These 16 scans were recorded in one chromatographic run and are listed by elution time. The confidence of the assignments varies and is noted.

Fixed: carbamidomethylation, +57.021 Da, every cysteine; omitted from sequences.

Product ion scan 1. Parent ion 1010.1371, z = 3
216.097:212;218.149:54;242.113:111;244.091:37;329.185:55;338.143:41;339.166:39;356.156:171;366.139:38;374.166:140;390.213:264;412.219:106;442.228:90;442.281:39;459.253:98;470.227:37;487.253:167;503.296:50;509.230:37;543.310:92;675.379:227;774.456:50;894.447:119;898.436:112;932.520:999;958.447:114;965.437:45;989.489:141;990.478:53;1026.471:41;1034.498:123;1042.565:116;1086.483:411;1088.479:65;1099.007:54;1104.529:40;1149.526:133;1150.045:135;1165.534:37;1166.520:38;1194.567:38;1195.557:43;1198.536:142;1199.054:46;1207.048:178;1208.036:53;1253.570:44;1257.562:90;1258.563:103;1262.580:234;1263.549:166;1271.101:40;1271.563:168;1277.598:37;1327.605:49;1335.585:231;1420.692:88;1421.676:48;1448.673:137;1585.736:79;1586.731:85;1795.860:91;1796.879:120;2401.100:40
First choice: ASTNIQDTEGNTPLHLACDEERVEEAK as its M+1 isotope
Assignment confidence: good
Backbone bonds with an ion: 13 of 26
From protein: 26S proteasome non-ATPase regulatory subunit 10 (PSMD10, O75832)
Residues: 163-189
Observed mass: 3027.389 Da (M+1 peak)
Order taken from the database: A1-N4, G10-T12, P13-L14, A17-C18, E20-E25, A26-K27
Ions assigned: 1262.580 y22-NH3++ | 1335.585 y11+ | 1207.048 y21++ | 356.156 b4-H2O+ | 487.253 b5+ | 1198.536 y21-NH3++ | 989.489 y8+ | 374.166 b4+ | 1448.673 y12+ | 1149.526 y20++ | 1034.498 y18++ | 1796.879 y15+ isotope | 898.436 y15++ | 242.113 b3-H2O+ | 459.253 a5+ | 1795.860 y15+ | 1586.731 y13+ isotope | 1585.736 y13+ | 329.185 y3-H2O+ | 218.149 y2+ | 1099.007 y19++ | 1327.605 y23++ | 1271.101 y22++ | 1104.529 y9+ | 470.227 b5-NH3+

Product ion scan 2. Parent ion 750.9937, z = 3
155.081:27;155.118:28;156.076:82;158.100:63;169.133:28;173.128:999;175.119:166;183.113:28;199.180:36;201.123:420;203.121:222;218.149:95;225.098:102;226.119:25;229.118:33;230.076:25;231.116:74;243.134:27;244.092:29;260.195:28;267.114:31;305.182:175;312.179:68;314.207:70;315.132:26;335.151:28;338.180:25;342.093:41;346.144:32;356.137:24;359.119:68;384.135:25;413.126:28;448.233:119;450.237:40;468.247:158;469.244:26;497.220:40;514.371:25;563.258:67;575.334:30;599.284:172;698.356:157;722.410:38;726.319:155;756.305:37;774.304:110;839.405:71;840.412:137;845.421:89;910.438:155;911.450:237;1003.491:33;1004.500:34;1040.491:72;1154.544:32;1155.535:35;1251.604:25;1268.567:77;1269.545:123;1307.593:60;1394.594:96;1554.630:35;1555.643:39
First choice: TVLMN(deam)HCSGSCGTFVMYSAK
Assignment confidence: good
Alternative assignments: TVLMNHCSGSCGTFVMYSAK as its M+1 isotope (speculative)
Error: +0.7 ppm
Backbone bonds with an ion: 11 of 19
From protein: Mucin-2 (MUC2, Q02817)
Residues: 5202-5221
Observed mass: 2249.959 Da
Order taken from the database: T1-V2, M4-H6, S8-C11, G12-T13, A19-K20
Ions assigned for the leading candidate: 173.128 a2+ | 201.123 b2+ | 203.121 internal VM-CO | 305.182 y3+ | 599.284 y5+ | 468.247 y4+ | 698.356 y6+ | 1394.594 y13+ | 218.149 y2+ | 845.421 y7+ | 231.116 internal VM | 314.207 b3+ | 450.237 y4-H2O+ | 497.220 internal LMN(deam)H | 1555.643 y14+ isotope | 1554.630 y14+ | 1004.500 y9+ isotope | 1003.491 y9+ | 413.126 internal N(deam)HC | 183.113 b2-H2O+ | 384.135 internal MN(deam)H

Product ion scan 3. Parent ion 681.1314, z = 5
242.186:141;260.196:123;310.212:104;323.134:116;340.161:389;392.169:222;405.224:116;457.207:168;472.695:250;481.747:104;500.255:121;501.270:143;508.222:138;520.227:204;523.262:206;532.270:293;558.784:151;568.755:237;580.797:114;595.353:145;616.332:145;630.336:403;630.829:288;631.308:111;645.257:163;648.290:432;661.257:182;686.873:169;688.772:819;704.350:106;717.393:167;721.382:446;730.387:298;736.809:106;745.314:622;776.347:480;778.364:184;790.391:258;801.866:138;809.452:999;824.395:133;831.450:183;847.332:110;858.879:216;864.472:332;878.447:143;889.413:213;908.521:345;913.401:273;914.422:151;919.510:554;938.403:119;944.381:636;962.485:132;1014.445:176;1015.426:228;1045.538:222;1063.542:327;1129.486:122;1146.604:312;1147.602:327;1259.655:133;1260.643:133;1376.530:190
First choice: VSIHSLGHMTPVLSPQNLLSCDTHQQQGCR as its M+1 isotope
Assignment confidence: fair
Alternative assignments: VSIHSLGHMTPVLSPQ(deam)NLLSCDTHQQQGCR (speculative)
From protein: Tubulointerstitial nephritis antigen-like (TINAGL1, Q9GZM7)
Residues: 242-271
Observed mass: 3400.621 Da (M+1 peak)
Ions assigned for the leading candidate: 688.772 y11++ | 745.314 y12++ | 776.347 y6+ | 721.382 b14-H2O++ | 648.290 y5+ | 630.336 b12++ | 340.161 internal PQN | 1063.542 b10+ | 730.387 b14++ | 532.270 b10++ | 913.401 y7+ | 1045.538 b10-H2O+ | 392.169 y3+ | 858.879 y14++ | 523.262 b10-H2O++ | 520.227 y4+ | 1376.530 y11+ | 831.450 b8+ | 1014.445 y8+ | 686.873 b13++ | 457.207 y7++ | 645.257 y10++ | 801.866 y13++ | 1259.655 b12+ | 962.485 b9+ | 1129.486 y9+ | 580.797 b11++ | 736.809 y12-NH3++ | 310.212 internal PVL | 481.747 b9++

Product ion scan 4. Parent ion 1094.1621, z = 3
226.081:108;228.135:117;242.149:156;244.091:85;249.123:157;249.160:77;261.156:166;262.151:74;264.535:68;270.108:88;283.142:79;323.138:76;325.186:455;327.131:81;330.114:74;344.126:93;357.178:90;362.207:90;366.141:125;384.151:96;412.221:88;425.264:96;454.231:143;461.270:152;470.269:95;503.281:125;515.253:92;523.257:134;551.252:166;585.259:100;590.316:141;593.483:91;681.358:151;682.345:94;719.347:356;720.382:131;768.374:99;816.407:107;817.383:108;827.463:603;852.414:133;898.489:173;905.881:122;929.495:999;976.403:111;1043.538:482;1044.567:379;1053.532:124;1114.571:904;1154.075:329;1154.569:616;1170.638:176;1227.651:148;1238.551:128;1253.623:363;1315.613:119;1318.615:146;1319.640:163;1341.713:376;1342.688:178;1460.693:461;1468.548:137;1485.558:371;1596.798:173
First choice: ENDPMDSHQSQESPNLENIANPLEENVTK as its M+1 isotope
Assignment confidence: fair
Observed mass: 3279.464 Da (M+1 peak)
Ions assigned: 929.495 y8+ | 1114.571 y10+ | 1043.538 y9+ | 325.186 internal PNL | 1341.713 y12+ | 1485.558 b13+ | 719.347 y6+ | 461.270 y4+ | 681.358 internal PNLENI | 1227.651 y11+ | 454.231 internal PNLE | 590.316 y5+ | 1468.548 b13-NH3+ | 226.081 b2-H2O+ | 682.345 internal PLEENV | 344.126 internal DPM | 357.178 internal NLE | 412.221 internal SPNL | 244.091 b2+ | 327.131 internal NDP | 283.142 internal ANP

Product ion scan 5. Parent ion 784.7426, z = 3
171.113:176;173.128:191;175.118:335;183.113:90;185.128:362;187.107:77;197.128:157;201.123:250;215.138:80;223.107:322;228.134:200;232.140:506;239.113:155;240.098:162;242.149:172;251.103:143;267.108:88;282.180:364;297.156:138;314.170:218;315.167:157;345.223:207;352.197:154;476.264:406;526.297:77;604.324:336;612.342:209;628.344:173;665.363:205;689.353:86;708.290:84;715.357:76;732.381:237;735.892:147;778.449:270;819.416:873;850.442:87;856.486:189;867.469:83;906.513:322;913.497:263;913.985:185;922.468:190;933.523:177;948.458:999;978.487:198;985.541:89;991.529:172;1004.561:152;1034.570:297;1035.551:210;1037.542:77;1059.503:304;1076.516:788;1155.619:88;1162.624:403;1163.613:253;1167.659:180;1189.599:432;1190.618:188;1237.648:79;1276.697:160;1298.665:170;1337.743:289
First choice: IAEITHLQQQLQESQQMLGR as its M+1 isotope
Assignment confidence: good
Backbone bonds with an ion: 16 of 19
From protein: Intersectin-1 (ITSN1, Q15811)
Residues: 521-540
Observed mass: 2351.206 Da (M+1 peak)
Order taken from the database: I1-A2, I4-H6
Ions assigned: 948.458 y8+ | 819.416 y7+ | 1076.516 y9+ | 232.140 y2+ | 1189.599 y10+ | 476.264 y4+ | 1162.624 b10+ | 185.128 b2+ | 604.324 y5+ | 175.118 y1+ | 906.513 b8+ | 1059.503 y9-NH3+ | 1034.570 b9+ | 778.449 b7+ | 732.381 y6+ | 314.170 b3+ | 345.223 y3+ | 665.363 b6+ | 171.113 internal LG | 242.149 internal LQ | 197.128 internal IT-H2O | 239.113 internal TH | 352.197 internal ITH | 215.138 internal IT | 715.357 y6-NH3+

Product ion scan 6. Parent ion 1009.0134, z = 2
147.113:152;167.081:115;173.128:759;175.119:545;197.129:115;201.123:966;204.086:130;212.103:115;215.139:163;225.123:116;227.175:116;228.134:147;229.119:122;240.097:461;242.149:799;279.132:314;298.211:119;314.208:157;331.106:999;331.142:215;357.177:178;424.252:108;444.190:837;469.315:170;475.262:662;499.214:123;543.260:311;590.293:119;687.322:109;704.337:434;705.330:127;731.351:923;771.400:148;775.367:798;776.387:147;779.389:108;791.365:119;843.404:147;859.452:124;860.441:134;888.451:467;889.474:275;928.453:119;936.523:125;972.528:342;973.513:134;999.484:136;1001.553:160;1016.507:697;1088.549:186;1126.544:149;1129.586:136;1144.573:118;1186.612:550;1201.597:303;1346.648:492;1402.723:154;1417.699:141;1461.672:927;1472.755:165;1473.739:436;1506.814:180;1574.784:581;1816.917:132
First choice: TVLQIDCGLQLANDSVNR as its M+1 isotope
Assignment confidence: good
Backbone bonds with an ion: 13 of 17
From protein: Sperm-associated antigen 1 (SPAG1, Q07617)
Residues: 546-563
Observed mass: 2016.012 Da (M+1 peak)
Order taken from the database: T1-V2, Q4-I5, S15-N17
Ions assigned: 201.123 b2+ | 1461.672 y13+ | 731.351 y13++ | 242.149 internal LQ | 775.367 y7+ | 173.128 a2+ | 1016.507 y9+ | 475.262 y4+ | 1186.612 y11+ | 175.119 y1+ | 1346.648 y12+ | 888.451 y8+ | 704.337 y6+ | 331.142 internal CGL | 357.177 internal QID | 314.208 b3+ | 843.404 y15-NH3++ | 1129.586 y10+ | 999.484 y9-NH3+ | 229.119 internal ID | 590.293 y5+ | 424.252 b4-H2O+

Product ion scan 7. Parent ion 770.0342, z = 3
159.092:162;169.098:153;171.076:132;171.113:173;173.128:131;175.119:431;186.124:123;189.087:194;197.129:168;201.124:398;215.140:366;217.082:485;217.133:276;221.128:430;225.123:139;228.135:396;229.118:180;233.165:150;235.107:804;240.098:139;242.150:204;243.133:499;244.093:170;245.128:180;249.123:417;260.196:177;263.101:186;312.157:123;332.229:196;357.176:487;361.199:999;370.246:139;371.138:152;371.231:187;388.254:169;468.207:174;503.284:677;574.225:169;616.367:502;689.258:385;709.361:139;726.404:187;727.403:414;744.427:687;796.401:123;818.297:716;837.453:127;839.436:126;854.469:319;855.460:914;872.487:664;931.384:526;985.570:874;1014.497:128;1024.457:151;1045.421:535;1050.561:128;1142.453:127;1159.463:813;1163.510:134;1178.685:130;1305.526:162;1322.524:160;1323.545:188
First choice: DFSSHDEINNYLQQIDQLK as its M+1 isotope
Assignment confidence: good
Backbone bonds with an ion: 14 of 18
From protein: Golgin subfamily B member 1 (GOLGB1, Q14789)
Residues: 1828-1846
Observed mass: 2307.081 Da (M+1 peak)
Order taken from the database: D1-F2, S3-H5, L18-K19
Ions assigned: 855.460 y7-NH3+ | 985.570 y8+ | 1159.463 b10+ | 235.107 a2+ | 818.297 b7+ | 744.427 y6+ | 503.284 y4+ | 872.487 y7+ | 1045.421 b9+ | 931.384 b8+ | 616.367 y5+ | 243.133 internal EI | 357.176 internal EIN | 727.403 y6-NH3+ | 201.124 internal ID-CO | 228.135 internal IN | 689.258 b6+ | 215.140 internal EI-CO | 854.469 y7-H2O+ | 242.150 internal LQ | 371.231 y3-NH3+ | 726.404 y6-H2O+ | 263.101 b2+ | 229.118 internal ID | 260.196 y2+ | 244.093 internal DQ | 388.254 y3+ | 574.225 b5+ | 1305.526 b11-NH3+ | 1322.524 b11+ | 1024.457 b17++ | 225.123 internal EI-H2O | 370.246 y3-H2O+ | 1014.497 y17-NH3++ | 1142.453 b10-NH3+

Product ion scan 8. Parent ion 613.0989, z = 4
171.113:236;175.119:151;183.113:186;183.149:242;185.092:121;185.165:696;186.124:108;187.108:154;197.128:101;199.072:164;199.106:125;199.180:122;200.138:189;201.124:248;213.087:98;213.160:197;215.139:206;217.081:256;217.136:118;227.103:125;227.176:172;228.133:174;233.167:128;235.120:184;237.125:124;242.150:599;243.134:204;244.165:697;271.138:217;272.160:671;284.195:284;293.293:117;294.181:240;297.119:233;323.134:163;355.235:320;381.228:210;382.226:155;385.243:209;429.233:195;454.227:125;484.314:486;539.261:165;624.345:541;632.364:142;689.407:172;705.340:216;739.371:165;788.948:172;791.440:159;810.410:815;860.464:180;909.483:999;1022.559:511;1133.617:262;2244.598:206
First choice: TGIIVTTSEAVLLQLVADKDHPK as its M+1 isotope
Assignment confidence: good
Backbone bonds with an ion: 11 of 22
From protein: Isochorismatase domain-containing protein 1 (ISOC1, Q96CN7)
Residues: 255-277
Observed mass: 2448.366 Da (M+1 peak)
Order taken from the database: T1-I3, T6-L12, L13-Q14, K19-D20, P22-K23
Ions assigned: 909.483 y8+ | 810.410 y7+ | 244.165 y2+ | 272.160 b3+ | 624.345 y5+ | 1022.559 y9+ | 484.314 b5+ | 355.235 internal LLQ | 284.195 internal GII | 381.228 y3+ | 385.243 b4+ | 739.371 y6+ | 632.364 y11++

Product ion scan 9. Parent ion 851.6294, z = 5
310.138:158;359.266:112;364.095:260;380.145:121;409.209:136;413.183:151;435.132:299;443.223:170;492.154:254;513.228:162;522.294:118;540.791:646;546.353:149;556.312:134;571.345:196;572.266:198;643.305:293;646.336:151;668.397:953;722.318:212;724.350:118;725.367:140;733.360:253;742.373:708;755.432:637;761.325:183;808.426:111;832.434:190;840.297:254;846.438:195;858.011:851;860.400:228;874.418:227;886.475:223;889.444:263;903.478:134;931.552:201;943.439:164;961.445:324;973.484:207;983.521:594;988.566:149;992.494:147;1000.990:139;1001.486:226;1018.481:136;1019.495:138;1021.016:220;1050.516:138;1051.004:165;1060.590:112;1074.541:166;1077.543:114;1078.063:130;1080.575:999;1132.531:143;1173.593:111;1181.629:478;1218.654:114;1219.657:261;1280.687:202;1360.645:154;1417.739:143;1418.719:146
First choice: ADKQEAVFENLDKPGETQVISYEMLHVTPPMSPPDVLK as its M+1 isotope
Assignment confidence: good
Backbone bonds with an ion: 21 of 37
From protein: Sulfide:quinone oxidoreductase, mitochondrial (SQOR, Q9Y6N5)
Residues: 268-305
Observed mass: 4253.111 Da (M+1 peak)
Order taken from the database: A1-Q4, L11-D12, K13-Q18, S21-L25, P34-D35, V36-K38
Ions assigned: 1080.575 y10+ | 668.397 y6+ | 742.373 b7+ | 540.791 y10++ | 755.432 y7+ | 983.521 y9+ | 1181.629 y11+ | 643.305 b6+ | 889.444 b8+ | 1001.486 b18++ isotope | 886.475 y8+ | 1021.016 y18++ | 1280.687 y12+ | 572.266 b5+ | 571.345 y5+ | 443.223 b4+ | 513.228 internal PGETQ | 310.138 internal PPD | 1360.645 b12+ | 413.183 internal PPMS | 1132.531 b10+ | 1417.739 y13+ | 1000.990 b18++ | 1050.516 b19++ | 409.209 internal PPDV | 1018.481 b9+ | 380.145 internal SYE | 522.294 internal PPDVL | 1077.543 y19++ | 359.266 y3+

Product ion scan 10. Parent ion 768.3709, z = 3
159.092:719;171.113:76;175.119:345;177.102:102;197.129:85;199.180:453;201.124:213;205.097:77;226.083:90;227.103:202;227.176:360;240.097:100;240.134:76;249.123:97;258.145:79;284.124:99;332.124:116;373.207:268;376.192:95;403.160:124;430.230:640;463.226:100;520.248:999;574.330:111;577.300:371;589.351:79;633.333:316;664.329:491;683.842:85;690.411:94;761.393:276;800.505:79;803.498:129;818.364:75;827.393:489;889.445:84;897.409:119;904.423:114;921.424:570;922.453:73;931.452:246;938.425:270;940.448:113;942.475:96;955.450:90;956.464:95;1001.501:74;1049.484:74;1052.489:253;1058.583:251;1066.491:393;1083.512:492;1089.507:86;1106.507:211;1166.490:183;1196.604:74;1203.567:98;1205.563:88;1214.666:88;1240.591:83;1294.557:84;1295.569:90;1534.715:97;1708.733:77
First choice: LLFSQGCNWIQQYSFGPEK as its M+1 isotope
Assignment confidence: good
Backbone bonds with an ion: 10 of 18
From protein: Inactive ubiquitin thioesterase OTULINL (OTULINL, Q9NUU6)
Residues: 171-189
Observed mass: 2302.091 Da (M+1 peak)
Order taken from the database: F3-S4, Q5-W9, P17-K19
Ions assigned: 159.092 imm(W) | 430.230 y4+ | 921.424 y15++ | 1083.512 y9+ | 664.329 y6+ | 827.393 y7+ | 199.180 a2+ | 1066.491 y9-NH3+ | 577.300 y5+ | 227.176 b2+ | 938.425 y8-NH3+ | 373.207 y3+ | 1106.507 b9+ | 227.103 internal PE | 177.102 internal FG-CO | 284.124 internal GPE | 955.450 y8+ | 258.145 y2-H2O+ | 205.097 internal FG | 1196.604 y10+

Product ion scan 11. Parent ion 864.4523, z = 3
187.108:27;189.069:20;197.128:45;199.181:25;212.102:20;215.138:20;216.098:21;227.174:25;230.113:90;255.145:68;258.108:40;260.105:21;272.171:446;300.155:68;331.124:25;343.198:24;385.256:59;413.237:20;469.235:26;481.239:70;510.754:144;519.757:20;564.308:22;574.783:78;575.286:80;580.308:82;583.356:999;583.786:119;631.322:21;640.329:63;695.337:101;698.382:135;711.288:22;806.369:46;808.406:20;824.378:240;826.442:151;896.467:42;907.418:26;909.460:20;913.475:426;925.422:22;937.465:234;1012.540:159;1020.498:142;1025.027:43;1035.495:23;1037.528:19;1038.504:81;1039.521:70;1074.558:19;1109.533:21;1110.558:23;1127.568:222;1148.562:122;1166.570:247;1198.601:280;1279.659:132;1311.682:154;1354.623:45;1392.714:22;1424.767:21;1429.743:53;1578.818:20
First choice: ITHEVDELTQIIADVSQDPTLPR as its M+1 isotope
Assignment confidence: good
Backbone bonds with an ion: 18 of 22
From protein: DNA-directed RNA polymerase II subunit RPB9 (POLR2I, P36954)
Residues: 58-80
Observed mass: 2590.335 Da (M+1 peak)
Order taken from the database: I1-T2, H3-E4, P19-T20, P22-R23
Ions assigned: 583.356 y5+ | 272.171 y2+ | 913.475 y8+ | 1198.601 y11+ | 1166.570 b10+ | 824.378 b7+ | 937.465 b8+ | 1127.568 y10+ | 1012.540 y9+ | 1311.682 y12+ | 826.442 y7+ | 510.754 b9-H2O++ | 1020.498 b9-H2O+ | 698.382 y6+ | 1279.659 b11+ | 1148.562 b10-H2O+ | 583.786 b10++ | 695.337 b6+ | 230.113 internal TQ | 580.308 b5+ | 1038.504 b9+ | 575.286 b10-H2O++ isotope | 574.783 b10-H2O++ | 481.239 b4+ | 300.155 internal IAD | 255.145 y2-NH3+ | 640.329 b11++ | 385.256 y3+ | 806.369 b7-H2O+ | 197.128 b2-H2O+ | 187.108 internal VS | 469.235 b8++ | 331.124 internal SQD | 199.181 internal II-CO | 227.174 internal II | 343.198 internal LTQ | 1110.558 y10-NH3+ | 631.322 b11-H2O++ | 1424.767 y13+ | 216.098 internal SQ | 1578.818 b14+ | 215.138 b2+ | 212.102 internal TQ-H2O | 519.757 b9++ | 413.237 internal IIAD

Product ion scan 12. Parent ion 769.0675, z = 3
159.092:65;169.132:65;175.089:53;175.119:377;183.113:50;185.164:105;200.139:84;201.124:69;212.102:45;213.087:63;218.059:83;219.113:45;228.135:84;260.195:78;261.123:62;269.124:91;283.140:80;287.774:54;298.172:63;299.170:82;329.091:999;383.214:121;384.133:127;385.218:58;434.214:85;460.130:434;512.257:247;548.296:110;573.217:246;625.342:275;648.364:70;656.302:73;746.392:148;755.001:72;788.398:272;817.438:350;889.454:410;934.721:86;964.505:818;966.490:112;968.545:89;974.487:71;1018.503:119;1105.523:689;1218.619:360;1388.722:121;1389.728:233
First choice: TGFRQ(deam)VVQGLLSETYLEAHR
Assignment confidence: tentative
Alternative assignments: TGFRQVVQ(deam)GLLSETYLEAHR (tentative); TGFRQVVQGLLSETYLEAHR as its M+1 isotope (speculative)
From protein: DNA replication licensing factor MCM7 (MCM7, P33993)
Residues: 283-302
Observed mass: 2304.181 Da
Ions assigned for the leading candidate: 1105.523 y9+ | 889.454 y7+ | 175.119 y1+ | 1218.619 y10+ | 625.342 y5+ | 788.398 y6+ | 512.257 y4+ | 1388.722 y12+ | 383.214 y3+ | 1018.503 y8+ | 299.170 internal QGL | 974.487 b9+ | 385.218 internal RQ(deam)V

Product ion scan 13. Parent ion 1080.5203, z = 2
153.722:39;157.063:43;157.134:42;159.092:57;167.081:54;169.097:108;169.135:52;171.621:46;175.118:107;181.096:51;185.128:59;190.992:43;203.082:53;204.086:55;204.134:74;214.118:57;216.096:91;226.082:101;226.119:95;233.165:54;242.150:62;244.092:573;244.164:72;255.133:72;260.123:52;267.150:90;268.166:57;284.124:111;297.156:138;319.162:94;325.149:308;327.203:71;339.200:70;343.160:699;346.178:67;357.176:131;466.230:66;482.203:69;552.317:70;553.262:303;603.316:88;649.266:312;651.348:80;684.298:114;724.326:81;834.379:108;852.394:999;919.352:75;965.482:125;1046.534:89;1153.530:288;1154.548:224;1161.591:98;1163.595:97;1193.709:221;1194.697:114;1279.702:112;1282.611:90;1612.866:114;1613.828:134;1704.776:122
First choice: ENVIFFQQGMLPAMSFDGK as its M+1 isotope
Assignment confidence: fair
Observed mass: 2159.026 Da (M+1 peak)
Ions assigned: 852.394 y8+ | 343.160 b3+ | 244.092 b2+ | 649.266 internal PAMSFD | 325.149 b3-H2O+ | 553.262 y5+ | 1153.530 y11+ | 965.482 y9+ | 684.298 y6+ | 834.379 y8-H2O+ | 169.097 internal PA | 226.082 b2-H2O+ | 319.162 y3+ | 216.096 a2+ | 603.316 b5+ | 204.134 y2+ | 327.203 internal NVI | 466.230 y4+ | 214.118 internal NV

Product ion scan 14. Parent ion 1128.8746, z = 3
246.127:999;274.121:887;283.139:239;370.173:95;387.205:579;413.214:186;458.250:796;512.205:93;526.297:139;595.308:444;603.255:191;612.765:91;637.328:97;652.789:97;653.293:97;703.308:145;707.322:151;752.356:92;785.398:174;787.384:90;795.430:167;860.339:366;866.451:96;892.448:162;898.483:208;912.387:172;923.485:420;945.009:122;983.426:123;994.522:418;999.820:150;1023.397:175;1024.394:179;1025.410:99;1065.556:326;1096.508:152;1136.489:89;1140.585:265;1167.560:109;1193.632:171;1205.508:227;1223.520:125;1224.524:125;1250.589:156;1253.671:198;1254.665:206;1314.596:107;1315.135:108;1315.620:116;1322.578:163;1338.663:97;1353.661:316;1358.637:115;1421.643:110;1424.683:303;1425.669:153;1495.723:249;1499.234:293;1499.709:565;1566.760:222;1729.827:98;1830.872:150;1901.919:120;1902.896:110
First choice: CLLPGQSGPLCDALATYAAACQAAGATVHPWR as its M+1 isotope
Assignment confidence: fair
Alternative assignments: CLLPGQ(deam)SGPLCDALATYAAACQAAGATVHPWR (speculative)
From protein: IgGFc-binding protein (FCGBP, Q9Y6R7)
Residues: 1096-1127
Observed mass: 3383.602 Da (M+1 peak)
Ions assigned for the leading candidate: 246.127 a2+ | 274.121 b2+ | 458.250 y3+ | 387.205 b3+ | 595.308 y4+ | 923.485 y8+ | 994.522 y9+ | 1065.556 y10+ | 1353.661 y12+ | 1424.683 y13+ | 1495.723 y14+ | 283.139 internal PGQ | 1566.760 y15+ | 1193.632 y11+ | 795.430 y6+ | 892.448 b9-H2O+ | 1830.872 y17+ | 1901.919 y18+ | 1729.827 y16+ | 866.451 y7+ | 370.173 internal PGQS

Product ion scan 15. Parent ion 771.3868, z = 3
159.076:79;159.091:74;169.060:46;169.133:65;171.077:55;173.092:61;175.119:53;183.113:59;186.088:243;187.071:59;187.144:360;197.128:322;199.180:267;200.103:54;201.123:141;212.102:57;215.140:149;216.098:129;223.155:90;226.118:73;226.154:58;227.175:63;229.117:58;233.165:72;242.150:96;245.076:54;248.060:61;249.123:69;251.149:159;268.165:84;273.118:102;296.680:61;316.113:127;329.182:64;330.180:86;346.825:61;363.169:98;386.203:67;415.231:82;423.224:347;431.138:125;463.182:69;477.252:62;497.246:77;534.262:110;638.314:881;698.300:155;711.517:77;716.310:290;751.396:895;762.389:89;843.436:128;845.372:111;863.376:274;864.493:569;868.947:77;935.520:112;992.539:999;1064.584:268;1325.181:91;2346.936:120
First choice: LTADDEAFLSANAGAILSQFEK as its M+1 isotope
Assignment confidence: good
Backbone bonds with an ion: 9 of 21
From protein: Protein LZIC (LZIC, Q8WZA0)
Residues: 145-166
Observed mass: 2311.139 Da (M+1 peak)
Order taken from the database: L1-T2, A3-A7, L9-A13, S18-Q19, F20-K22
Ions assigned: 992.539 y9+ | 751.396 y6+ | 638.314 y5+ | 864.493 y7+ | 187.144 a2+ | 423.224 y3+ | 197.128 b2-H2O+ | 716.310 b7+ | 863.376 b8+ | 199.180 internal IL-CO | 186.088 internal AN | 698.300 b7-H2O+ | 215.140 b2+ | 201.123 internal LS | 216.098 internal SQ | 316.113 internal DEA | 431.138 internal ADDE | 935.520 y8+ | 845.372 b8-H2O+ | 534.262 y4-NH3+ | 273.118 internal SAN | 363.169 internal SQF | 242.150 internal GAI | 268.165 b3-H2O+ | 159.076 internal SA | 463.182 internal DEAF | 386.203 internal LSAN | 329.182 internal LSQ | 227.175 internal IL | 173.092 internal TA | 187.071 internal AD | 183.113 internal LS-H2O | 200.103 internal AGA | 245.076 internal DE

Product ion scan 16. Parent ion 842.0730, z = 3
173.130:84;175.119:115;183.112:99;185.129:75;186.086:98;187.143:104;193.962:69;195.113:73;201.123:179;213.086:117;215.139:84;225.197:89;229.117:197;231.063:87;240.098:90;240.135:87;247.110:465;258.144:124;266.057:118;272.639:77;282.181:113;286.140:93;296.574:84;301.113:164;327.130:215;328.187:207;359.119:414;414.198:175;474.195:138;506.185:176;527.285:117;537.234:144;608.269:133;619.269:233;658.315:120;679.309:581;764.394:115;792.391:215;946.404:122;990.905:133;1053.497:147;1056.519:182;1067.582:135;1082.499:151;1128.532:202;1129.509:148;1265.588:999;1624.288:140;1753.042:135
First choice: DDQFLLDGQLLPDNFIAACTEK as its M+1 isotope
Assignment confidence: good
Backbone bonds with an ion: 10 of 21
From protein: S-formylglutathione hydrolase (ESD, P10768)
Residues: 225-246
Observed mass: 2523.197 Da (M+1 peak)
Order taken from the database: L6-L11, P12-D13, N14-F15, C19-K22
Ions assigned: 1265.588 y11+ | 679.309 y6+ | 359.119 b3+ | 619.269 b5+ | 792.391 y7+ | 327.130 internal PDN | 1128.532 b10-NH3+ | 229.117 internal LD | 201.123 internal LD-CO | 506.185 b4+ | 414.198 internal LDGQ | 301.113 internal DGQ | 1053.497 y9+ | 537.234 y4+ | 474.195 internal PDNF | 608.269 y5+ | 258.144 y2-H2O+ | 658.315 internal PDNFIA | 213.086 internal PD | 186.086 internal GQ | 286.140 internal LDG | 231.063 b2+ | 185.129 internal IA

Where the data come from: In terms of species, the sample is from Homo sapiens. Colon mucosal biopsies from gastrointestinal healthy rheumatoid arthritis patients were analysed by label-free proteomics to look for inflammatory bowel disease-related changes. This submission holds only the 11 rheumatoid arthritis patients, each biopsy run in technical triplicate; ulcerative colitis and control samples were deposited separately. Sample details: material: colon mucosa biopsy; clinical group: rheumatoid arthritis, gastrointestinal healthy; method: label-free LC-MS/MS, Q Exactive Plus, positive DDA. Digestion enzyme: trypsin. Tandem mass spectra were obtained by HCD.